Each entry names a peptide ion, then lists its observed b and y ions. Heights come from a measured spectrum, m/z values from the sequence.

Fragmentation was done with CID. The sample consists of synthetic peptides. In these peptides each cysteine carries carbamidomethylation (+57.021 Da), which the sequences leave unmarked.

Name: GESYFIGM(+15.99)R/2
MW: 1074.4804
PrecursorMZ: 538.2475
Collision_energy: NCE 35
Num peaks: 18
175.12 6 y1
187.07 11 b2
274.10 11 b3
320.17 3 y5²⁺
322.15 8 y2
379.18 100 y3
401.70 6 y6²⁺
437.17 25 b4
445.22 63 y7²⁺
492.26 66 y4
509.74 5 y8²⁺
584.24 22 b5
639.33 99 y5
697.32 51 b6
754.34 5 b7
802.39 30 y6
889.42 43 y7
901.38 8 b8

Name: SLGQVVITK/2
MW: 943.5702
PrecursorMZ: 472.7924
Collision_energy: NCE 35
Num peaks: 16
147.11 1 y1
201.12 27 b2
248.16 7 y2
258.14 3 b3
361.24 11 y3
372.73 4 y7²⁺
386.20 6 b4
429.28 4 y8²⁺
460.31 11 y4
485.27 4 b5
559.38 16 y5
584.34 6 b6
687.44 5 y6
697.42 5 b7
744.46 100 y7
798.47 3 b8

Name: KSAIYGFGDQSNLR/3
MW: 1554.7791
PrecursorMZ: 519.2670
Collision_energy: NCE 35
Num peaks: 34
175.12 23 y1
200.63 4 b4²⁺
216.13 4 b2
245.14 4 y4²⁺
287.17 4 b3
288.20 25 y2
309.17 19 y5²⁺
310.67 4 b6²⁺
366.69 43 y6²⁺
384.21 25 b7²⁺
395.20 28 y7²⁺
400.26 40 b4
402.25 36 y3
412.72 23 b8²⁺
468.73 17 y8²⁺
470.23 34 b9²⁺
489.28 100 y4
497.24 92 y9²⁺
534.26 30 b10²⁺
563.32 45 b5
577.78 28 b11²⁺
578.77 43 y10²⁺
617.34 36 y5
620.34 40 b6
634.80 15 b12²⁺
670.83 13 y12²⁺
691.34 28 b13²⁺
714.35 72 y13²⁺
732.36 21 y6
767.41 34 b7
789.38 23 y7
824.43 28 b8
936.45 2 y8
939.46 11 b9

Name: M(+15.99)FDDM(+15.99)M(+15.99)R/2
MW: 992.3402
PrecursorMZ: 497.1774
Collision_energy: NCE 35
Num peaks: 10
175.12 4 y1
295.11 23 b2
322.15 4 y2
410.14 7 b3
423.66 25 y6²⁺
469.19 12 y3
525.16 7 b4
584.22 11 y4
699.24 100 y5
846.31 5 y6

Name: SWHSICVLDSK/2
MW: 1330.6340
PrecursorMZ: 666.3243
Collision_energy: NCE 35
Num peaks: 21
234.14 12 y2
274.12 2 b2
349.17 5 y3
411.18 12 b3
462.26 4 y4
492.24 1 b8²⁺
498.21 7 b4
529.77 100 y9²⁺
561.32 5 y5
593.27 17 b10²⁺
611.29 4 b5
622.81 7 y10²⁺
721.35 15 y6
771.32 3 b6
834.44 13 y7
870.39 5 b7
921.47 44 y8
983.48 7 b8
1058.53 13 y9
1098.50 21 b9
1185.54 6 b10

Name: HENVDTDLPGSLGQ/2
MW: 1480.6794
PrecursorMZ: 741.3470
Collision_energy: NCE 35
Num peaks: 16
317.18 5 y3
404.21 2 y4
461.24 1 y5
539.74 4 b10²⁺
558.29 99 y6
583.26 3 b11²⁺
595.25 4 b5
639.80 12 b12²⁺
668.31 28 b13²⁺
696.29 3 b6
924.41 100 b8
1021.46 3 b9
1078.48 5 b10
1165.51 14 b11
1278.60 22 b12
1335.62 18 b13

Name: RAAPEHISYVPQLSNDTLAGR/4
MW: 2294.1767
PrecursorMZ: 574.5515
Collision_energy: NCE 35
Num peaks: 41
232.14 6 y2
303.18 16 y3
331.67 5 b6²⁺
373.69 4 y7²⁺
388.21 5 b7²⁺
416.26 15 y4
417.21 14 y8²⁺
431.73 3 b8²⁺
450.57 28 b12³⁺
473.75 12 y9²⁺
488.26 68 b13³⁺
513.26 6 b9²⁺
517.31 73 y5
525.28 2 b5
555.29 4 b15³⁺
562.80 42 b10²⁺
586.31 5 y11²⁺
593.63 15 b16³⁺
611.32 4 b11²⁺
627.31 34 b17³⁺
632.34 16 y6
633.99 1 y17³⁺
662.34 6 b6
665.01 14 b18³⁺
666.34 2 y18³⁺
675.35 100 b12²⁺
688.69 6 b19³⁺
690.02 3 y19³⁺
707.70 4 b20³⁺
717.37 1 y13²⁺
731.89 39 b13²⁺
746.38 25 y7
760.89 2 y14²⁺
775.42 10 b7
817.43 4 y15²⁺
832.43 2 b15²⁺
833.41 20 y8
889.94 1 b16²⁺
940.47 5 b17²⁺
946.50 6 y9
1124.58 2 b10

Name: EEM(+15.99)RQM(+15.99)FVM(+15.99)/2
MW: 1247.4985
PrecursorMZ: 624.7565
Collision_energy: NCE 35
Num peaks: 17
259.09 3 b2
265.12 47 y2
406.13 2 b3
412.19 53 y3
492.70 13 b7²⁺
495.71 8 y7²⁺
542.23 52 b8²⁺
559.23 27 y4
560.24 10 y8²⁺
562.23 8 b4
687.28 6 y5
690.29 15 b5
837.32 32 b6
843.39 13 y6
984.39 34 b7
990.42 6 y7
1083.46 100 b8

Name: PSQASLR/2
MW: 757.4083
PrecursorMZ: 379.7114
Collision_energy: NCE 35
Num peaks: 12
175.12 18 y1
185.09 31 b2
288.20 9 y2
313.15 15 b3
331.19 5 y6²⁺
375.24 13 y3
384.19 2 b4
446.27 61 y4
471.22 2 b5
574.33 100 y5
584.30 5 b6
661.36 67 y6

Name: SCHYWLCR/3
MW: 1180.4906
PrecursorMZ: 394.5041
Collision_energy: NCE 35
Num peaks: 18
168.08 2 y2²⁺
175.12 3 y1
224.62 9 y3²⁺
248.07 3 b2
274.60 1 b4²⁺
317.66 8 y4²⁺
335.15 76 y2
367.64 60 b5²⁺
385.13 16 b3
399.19 1 y5²⁺
424.18 18 b6²⁺
448.23 100 y3
467.72 14 y6²⁺
504.20 3 b7²⁺
548.19 48 b4
634.31 8 y4
734.27 11 b5
797.38 2 y5

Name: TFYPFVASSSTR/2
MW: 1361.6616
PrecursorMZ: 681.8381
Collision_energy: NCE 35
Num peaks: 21
249.12 13 b2
363.20 4 y3
412.19 26 b3
427.72 1 y8²⁺
450.23 8 y4
476.25 15 y9²⁺
509.24 2 b4
537.26 11 y5
557.78 85 y10²⁺
608.30 15 y6
631.31 2 y11²⁺
656.31 3 b5
707.37 4 y7
755.38 7 b6
826.41 9 b7
854.44 2 y8
913.45 6 b8
951.49 100 y9
1000.48 4 b9
1087.51 1 b10
1114.55 23 y10

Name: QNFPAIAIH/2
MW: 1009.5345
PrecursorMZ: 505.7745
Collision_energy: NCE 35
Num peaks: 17
156.08 10 y1
227.14 10 y4²⁺
243.11 15 b2
269.16 10 y2
311.19 55 y6²⁺
340.20 95 y3
384.72 20 y7²⁺
390.18 30 b3
441.75 15 y8²⁺
453.28 25 y4
487.23 50 b4
524.32 20 y5
621.37 100 y6
671.35 10 b6
742.39 10 b7
768.44 20 y7
855.47 10 b8